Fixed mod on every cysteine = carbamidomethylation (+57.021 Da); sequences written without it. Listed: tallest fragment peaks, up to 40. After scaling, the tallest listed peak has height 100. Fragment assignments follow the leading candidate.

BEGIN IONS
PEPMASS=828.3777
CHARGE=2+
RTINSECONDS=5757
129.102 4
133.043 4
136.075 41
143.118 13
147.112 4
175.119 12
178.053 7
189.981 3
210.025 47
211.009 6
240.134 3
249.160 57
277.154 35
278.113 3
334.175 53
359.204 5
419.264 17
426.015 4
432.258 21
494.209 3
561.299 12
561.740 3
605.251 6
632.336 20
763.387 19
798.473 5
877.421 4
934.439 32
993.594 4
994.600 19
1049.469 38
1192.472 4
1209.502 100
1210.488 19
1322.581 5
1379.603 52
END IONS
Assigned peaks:
175.119,y1 +R
432.258,y4 +GSL
561.299,y5 +E
632.336,y6 +A
763.387,y7 +M
877.421,y8 +N
934.439,y9 +G
1049.469,y10 +D
1209.502,y11 +C
605.251,y11^2
1322.581,y12 +I
1379.603,y13 +G
277.154,b2 +YL
334.175,b3 +G
1192.472,y11-17
249.160,a2
133.043,imm(C(cam))
136.075,imm(Y)
Suggested sequence: YLGICDGNMAEGSLR
Probability correct: 99%
PTMs: only the fixed ones
Elemental formula: C68H110N20O24S2
Monoisotopic mass: 1654.7443 Da
Precursor error: -2.1 ppm
Intensity explained: 75%
Backbone bonds with an ion: 11 of 14
Protein's organism: Pseudomonas aeruginosa
Neutral mass: 1654.741 Da
Order not shown by the fragments: Y1-L2, G12-L14

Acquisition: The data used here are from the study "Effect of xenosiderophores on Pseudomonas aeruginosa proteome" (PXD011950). The sample comes from Pseudomonas aeruginosa PAO1. Proteins were cut into peptides with trypsin. For these measurements the instrument was Q Exactive.